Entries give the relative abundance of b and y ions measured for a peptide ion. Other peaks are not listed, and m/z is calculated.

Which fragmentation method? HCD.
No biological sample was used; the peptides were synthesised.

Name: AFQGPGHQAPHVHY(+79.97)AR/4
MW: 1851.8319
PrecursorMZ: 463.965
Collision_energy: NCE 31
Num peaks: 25
175.12 110 y1
219.11 230 b2
246.16 40 y2
313.63 340 y4++
363.16 290 y5++
431.69 150 y6++
432.53 350 y10+++
447.71 90 b9++
451.54 120 y11+++
480.22 440 y7++
483.89 380 y12+++
489.19 240 y3
502.90 999 y13+++
515.73 190 y8++
545.58 30 y14+++
579.76 100 y9++
594.61 40 y15+++
626.24 839 y4
648.29 210 y10++
676.80 260 y11++
725.31 470 y5
753.84 220 y13++
862.37 110 y6
959.42 180 y7
1030.46 40 y8

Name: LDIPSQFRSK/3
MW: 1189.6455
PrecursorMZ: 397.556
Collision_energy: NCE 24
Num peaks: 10
229.12 130 b2
342.20 10 b3
376.71 30 y6++
425.23 999 y7++
481.77 270 y8++
537.31 30 y4
539.29 230 y9++
665.37 30 y5
752.40 70 y6
849.46 100 y7

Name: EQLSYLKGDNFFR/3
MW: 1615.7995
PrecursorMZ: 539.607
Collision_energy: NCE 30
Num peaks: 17
175.12 60 y1
258.11 130 b2
322.19 70 y2
442.22 340 y7++
469.26 70 y3
498.77 350 y8++
580.30 340 y9++
583.30 160 y4
623.81 999 y10++
680.36 609 y11++
698.33 50 y5
734.37 10 b6
744.39 10 y12++
755.35 709 y6
883.44 340 y7
996.53 110 y8
1159.59 10 y9

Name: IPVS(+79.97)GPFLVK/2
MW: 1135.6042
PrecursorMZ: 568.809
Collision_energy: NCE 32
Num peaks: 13
147.11 290 y1
211.14 350 b2
246.18 110 y2
310.21 50 b3
359.27 40 y3
512.27 999 y9++
603.39 20 y5
660.41 100 y6
778.35 80 b7
827.41 150 y7
891.44 30 b8
990.51 20 b9
1023.53 70 y9

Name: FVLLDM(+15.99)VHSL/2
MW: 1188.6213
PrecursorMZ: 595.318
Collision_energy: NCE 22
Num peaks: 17
132.10 20 y1
247.14 589 b2
356.19 50 y3
360.23 260 b3
455.26 30 y4
472.25 370 y8++
473.31 60 b4
521.78 30 y9++
588.34 30 b5
602.30 50 y5
717.32 360 y6
735.37 10 b6
830.41 450 y7
834.44 10 b7
943.49 999 y8
971.50 20 b8
1042.56 30 y9

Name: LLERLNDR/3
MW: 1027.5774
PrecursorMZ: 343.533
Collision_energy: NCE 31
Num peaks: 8
175.12 220 y1
227.18 10 b2
290.15 20 y2
337.19 160 y5++
401.71 500 y6++
404.19 50 y3
458.25 999 y7++
517.27 90 y4

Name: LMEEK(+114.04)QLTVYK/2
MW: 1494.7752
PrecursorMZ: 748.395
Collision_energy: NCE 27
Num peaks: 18
147.11 599 y1
245.13 559 b2
310.18 999 y2
374.17 200 b3
409.24 310 y3
510.29 609 y4
623.38 370 y5
626.33 330 y9++
691.85 819 y10++
745.35 230 b5
751.43 390 y6
873.41 270 b6
986.50 180 b7
993.57 549 y7
1087.55 150 b8
1122.62 689 y8
1186.61 210 b9
1251.66 949 y9

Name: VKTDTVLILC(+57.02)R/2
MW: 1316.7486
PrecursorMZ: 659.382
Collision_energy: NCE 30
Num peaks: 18
175.12 50 y1
228.17 310 b2
329.22 70 b3
335.15 50 y2
444.25 70 b4
448.23 140 y3
545.29 40 b5
561.32 140 y4
609.85 350 y10++
644.36 60 b6
674.40 300 y5
757.45 40 b7
773.47 160 y6
870.53 30 b8
874.52 220 y7
989.54 270 y8
1090.59 999 y9
1218.69 10 y10

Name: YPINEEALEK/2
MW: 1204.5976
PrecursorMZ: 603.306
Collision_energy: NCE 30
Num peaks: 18
147.11 100 y1
261.12 170 b2
276.16 50 y2
374.21 30 b3
389.24 50 y3
460.28 60 y4
473.25 30 y8++
488.25 20 b4
521.77 999 y9++
589.32 50 y5
617.29 30 b5
718.36 100 y6
746.34 20 b6
817.37 50 b7
832.40 509 y7
930.46 30 b8
945.49 390 y8
1042.54 170 y9

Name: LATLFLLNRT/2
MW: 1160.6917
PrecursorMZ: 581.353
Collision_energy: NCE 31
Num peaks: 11
120.07 20 y1
185.13 250 b2
286.18 230 b3
390.21 130 y3
503.29 340 y4
546.33 40 b5
616.38 480 y5
763.45 999 y6
876.53 310 y7
977.58 390 y8
1048.61 140 y9

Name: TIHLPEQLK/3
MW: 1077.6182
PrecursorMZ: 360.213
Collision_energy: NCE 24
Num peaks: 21
147.11 200 y1
176.60 20 b3++
215.14 20 b2
233.14 20 b4++
260.20 140 y2
281.67 40 b5++
307.68 539 y5++
346.19 40 b6++
352.20 749 b3
388.26 160 y3
410.22 20 b7++
432.75 629 y7++
465.28 240 b4
489.29 500 y8++
517.30 220 y4
562.33 20 b5
614.35 999 y5
691.38 50 b6
727.43 400 y6
819.44 20 b7
864.49 10 y7

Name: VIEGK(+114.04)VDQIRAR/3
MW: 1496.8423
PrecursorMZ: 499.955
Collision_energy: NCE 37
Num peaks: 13
175.12 130 y1
213.16 130 b2
246.16 60 y2
322.20 290 y5++
379.72 70 y6++
402.26 20 y3
429.25 60 y7++
550.32 110 y8++
578.83 639 y9++
643.35 999 y10++
699.89 310 y11++
758.43 50 y6
857.50 40 y7

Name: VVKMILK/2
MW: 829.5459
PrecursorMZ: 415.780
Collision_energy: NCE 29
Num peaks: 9
147.11 999 y1
199.14 100 b2
260.20 719 y2
327.24 70 b3
373.28 290 y3
458.28 210 b4
504.32 370 y4
571.36 370 b5
684.45 110 b6

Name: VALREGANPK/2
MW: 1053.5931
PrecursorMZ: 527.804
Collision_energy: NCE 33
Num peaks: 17
147.11 160 y1
171.11 70 b2
244.17 569 y2
349.20 30 b7++
358.21 40 y3
406.22 30 b8++
440.30 40 b4
442.75 20 y8++
478.27 60 y9++
486.27 20 y5
615.31 40 y6
626.36 20 b6
697.40 200 b7
771.41 20 y7
811.44 999 b8
884.49 40 y8
955.53 40 y9